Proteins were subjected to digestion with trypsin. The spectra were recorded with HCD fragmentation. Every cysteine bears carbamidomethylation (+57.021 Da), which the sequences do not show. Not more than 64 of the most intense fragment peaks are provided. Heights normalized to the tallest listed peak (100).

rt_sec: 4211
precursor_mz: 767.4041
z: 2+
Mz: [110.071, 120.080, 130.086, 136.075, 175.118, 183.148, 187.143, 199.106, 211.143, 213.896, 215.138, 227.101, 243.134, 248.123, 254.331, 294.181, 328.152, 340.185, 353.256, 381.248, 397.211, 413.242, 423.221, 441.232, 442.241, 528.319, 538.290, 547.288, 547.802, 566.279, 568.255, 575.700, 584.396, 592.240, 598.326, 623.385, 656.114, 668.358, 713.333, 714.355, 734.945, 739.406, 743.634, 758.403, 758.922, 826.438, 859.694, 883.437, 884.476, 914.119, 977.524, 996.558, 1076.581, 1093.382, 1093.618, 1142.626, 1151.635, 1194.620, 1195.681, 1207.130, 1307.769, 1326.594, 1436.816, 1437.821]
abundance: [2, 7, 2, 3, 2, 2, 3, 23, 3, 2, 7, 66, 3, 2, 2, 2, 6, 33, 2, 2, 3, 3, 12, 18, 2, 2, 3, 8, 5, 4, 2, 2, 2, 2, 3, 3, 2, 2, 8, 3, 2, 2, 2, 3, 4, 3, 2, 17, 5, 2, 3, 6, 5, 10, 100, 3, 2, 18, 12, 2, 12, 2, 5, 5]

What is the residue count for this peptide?
Number of residues: 13.

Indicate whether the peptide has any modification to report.
No, none to report.

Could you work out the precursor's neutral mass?
(m/z − 1.00728) × 2 = 1532.794 Da.

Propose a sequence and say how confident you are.
1) PELTPLGIFYNNR (0.99)

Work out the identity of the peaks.
175.118  y1
713.333  y5
883.437  y7
547.288  y9++
1194.620  y10
227.101  b2
340.185  b3
441.232  b4
423.221  b4-H2O
199.106  a2
758.403  prec-H2O++
183.148  internal PL-CO
187.143  internal LT-CO
211.143  internal PL
215.138  internal LT
243.134  internal EL
381.248  internal PLGI
528.319  internal PLGIF
120.080  immonium F
136.075  immonium Y